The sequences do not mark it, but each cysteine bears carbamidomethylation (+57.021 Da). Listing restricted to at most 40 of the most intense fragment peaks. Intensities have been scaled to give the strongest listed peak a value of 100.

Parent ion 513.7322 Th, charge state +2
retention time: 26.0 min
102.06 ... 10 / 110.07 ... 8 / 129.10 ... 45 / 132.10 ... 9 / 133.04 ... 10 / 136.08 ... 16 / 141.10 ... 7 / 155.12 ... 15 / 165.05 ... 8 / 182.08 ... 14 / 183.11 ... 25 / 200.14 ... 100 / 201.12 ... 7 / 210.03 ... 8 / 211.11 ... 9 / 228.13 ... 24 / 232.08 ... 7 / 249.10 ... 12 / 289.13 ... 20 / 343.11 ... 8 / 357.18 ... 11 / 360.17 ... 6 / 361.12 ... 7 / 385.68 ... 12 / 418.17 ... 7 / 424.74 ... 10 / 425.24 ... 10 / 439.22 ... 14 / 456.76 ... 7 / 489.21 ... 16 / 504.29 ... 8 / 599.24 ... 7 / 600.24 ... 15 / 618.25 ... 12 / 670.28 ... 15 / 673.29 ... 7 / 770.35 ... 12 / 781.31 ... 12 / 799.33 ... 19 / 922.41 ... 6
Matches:
1. NLEACKEY | very strong, 99%
Modified residues: only the fixed ones | Error: +1.0 ppm | Intensity explained: 58% | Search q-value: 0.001 | Organism: Homo sapiens | Residues the ladder does not order: N1-L2, K6-E7
Peak identities:
| m/z | ion |
|---|---|
| 102.06 | Imm-E |
| 133.04 | Imm-C(cam) |
| 136.08 | Imm-Y |
| 182.08 | y1 |
| 200.14 | a2 |
| 211.11 | b2-NH3 |
| 228.13 | b2 |
| 232.08 | internal-AC |
| 289.13 | internal-CK |
| 343.11 | internal-EAC-H2O |
| 357.18 | b3 |
| 360.17 | internal-ACK |
| 361.12 | internal-EAC |
| 418.17 | internal-CKE |
| 439.22 | y3 |
| 489.21 | internal-EACK |
| 599.24 | y4 |
| 670.28 | y5 |
| 781.31 | y6-H2O |
| 799.33 | y6 |

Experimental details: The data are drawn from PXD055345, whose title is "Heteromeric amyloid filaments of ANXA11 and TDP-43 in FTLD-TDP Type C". Sample from Homo sapiens. Conditions of this sample: material: prefrontal cortex, sarkosyl-insoluble filament extract; clinical group: FTLD-TDP type C; extract: sarkosyl-insoluble, chymotrypsin digest; fraction: 1. The enzyme used for digestion was chymotrypsin. Instrument used: Q Exactive Plus. Fragmentation used: HCD.